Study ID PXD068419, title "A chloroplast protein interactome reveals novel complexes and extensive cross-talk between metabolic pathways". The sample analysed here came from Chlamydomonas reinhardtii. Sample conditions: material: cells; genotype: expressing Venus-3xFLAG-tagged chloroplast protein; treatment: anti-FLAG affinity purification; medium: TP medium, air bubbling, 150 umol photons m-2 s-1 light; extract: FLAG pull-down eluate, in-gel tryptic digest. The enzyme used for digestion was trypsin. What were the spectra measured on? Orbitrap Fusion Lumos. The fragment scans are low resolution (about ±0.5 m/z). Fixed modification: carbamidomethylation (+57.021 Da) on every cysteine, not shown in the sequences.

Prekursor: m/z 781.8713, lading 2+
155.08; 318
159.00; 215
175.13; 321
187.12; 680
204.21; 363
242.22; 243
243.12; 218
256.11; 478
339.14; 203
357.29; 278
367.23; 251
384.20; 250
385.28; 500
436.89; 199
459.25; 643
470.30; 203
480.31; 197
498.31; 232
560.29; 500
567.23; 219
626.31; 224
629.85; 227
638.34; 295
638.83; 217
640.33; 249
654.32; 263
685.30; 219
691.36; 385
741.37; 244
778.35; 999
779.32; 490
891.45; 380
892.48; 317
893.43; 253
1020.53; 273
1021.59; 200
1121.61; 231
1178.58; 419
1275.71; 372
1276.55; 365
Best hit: DATPGTEISMTGPTGK [99%]
PTMs: none | Theoretical neutral mass: 1561.7294 Da | Precursor mass error: -0.9 ppm | Cleavages seen: 11 of 15 | Observed mass: 1561.728 Da | Specificity: one end was not made by the enzyme | Residues the ladder does not order: D1-A2, G12-T14, G15-K16
Interpreted peaks:
155.08; 318 n/a
159.00; 215 a2+
175.13; 321 n/a
187.12; 680 b2+
204.21; 363 y2+
242.22; 243 n/a
243.12; 218 n/a
256.11; 478 n/a
339.14; 203 n/a
357.29; 278 a4+
367.23; 251 b4-H2O+
384.20; 250 y4-H2O+
385.28; 500 b4+
436.89; 199 n/a
459.25; 643 y5+
470.30; 203 n/a
480.31; 197 n/a
498.31; 232 n/a
560.29; 500 y6+
567.23; 219 n/a
626.31; 224 n/a
629.85; 227 n/a
638.34; 295 y13++
638.83; 217 n/a
640.33; 249 n/a
654.32; 263 b7-H2O+
685.30; 219 n/a
691.36; 385 y7+
741.37; 244 n/a
778.35; 999 y8+
779.32; 490 y8+ M+1
891.45; 380 y9+
892.48; 317 n/a
893.43; 253 n/a
1020.53; 273 y10+
1021.59; 200 y10+ M+1
1121.61; 231 y11+
1178.58; 419 y12+
1275.71; 372 y13+
1276.55; 365 y13+ M+1